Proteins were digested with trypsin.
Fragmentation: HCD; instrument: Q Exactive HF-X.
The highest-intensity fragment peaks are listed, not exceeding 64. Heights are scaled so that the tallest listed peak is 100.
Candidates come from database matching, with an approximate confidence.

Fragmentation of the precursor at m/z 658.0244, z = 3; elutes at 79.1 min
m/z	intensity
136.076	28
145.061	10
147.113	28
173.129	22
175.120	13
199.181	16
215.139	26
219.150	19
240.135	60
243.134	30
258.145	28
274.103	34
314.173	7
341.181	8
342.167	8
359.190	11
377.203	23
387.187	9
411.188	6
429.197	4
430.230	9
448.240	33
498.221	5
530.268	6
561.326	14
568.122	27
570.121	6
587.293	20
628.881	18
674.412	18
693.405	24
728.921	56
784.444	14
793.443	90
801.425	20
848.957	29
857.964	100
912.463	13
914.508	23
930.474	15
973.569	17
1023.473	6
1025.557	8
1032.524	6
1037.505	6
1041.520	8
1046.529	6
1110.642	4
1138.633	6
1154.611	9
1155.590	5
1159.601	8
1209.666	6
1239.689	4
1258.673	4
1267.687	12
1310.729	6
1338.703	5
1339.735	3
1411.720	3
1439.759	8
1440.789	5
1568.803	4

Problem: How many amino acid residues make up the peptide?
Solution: It has 18 residues.

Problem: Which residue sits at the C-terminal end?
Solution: It is lysine (K).

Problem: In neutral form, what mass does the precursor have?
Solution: 1971.051 Da, found by subtracting 1.00728 from the m/z and multiplying the difference by 3.

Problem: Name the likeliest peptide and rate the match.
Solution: GSLEEAEAERLLLIATEK, probability 99%

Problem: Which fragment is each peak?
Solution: 145.06 (b2); 147.11 (y1); 215.14 (int LE-CO); 240.14 (b3-H2O); 243.13 (int LE); 258.15 (b3); 359.19 (y3-H2O); 377.20 (y3); 387.19 (b4); 430.23 (y4-H2O); 448.24 (y4); 498.22 (b5-H2O); 561.33 (y5); 628.88 (y11++); 674.41 (y6); 693.41 (y12++); 728.92 (y13++); 784.44 (y14-H2O++); 793.44 (y14++); 848.96 (b16++); 857.96 (y15++); 914.51 (y16++)

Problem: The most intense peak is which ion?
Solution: m/z 857.964 is due to y15++, that is, the last 15 residues (EEAEAERLLLIATEK), charge 2+.

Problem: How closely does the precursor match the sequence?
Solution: Computed m/z 658.0248, giving -0.5 ppm error.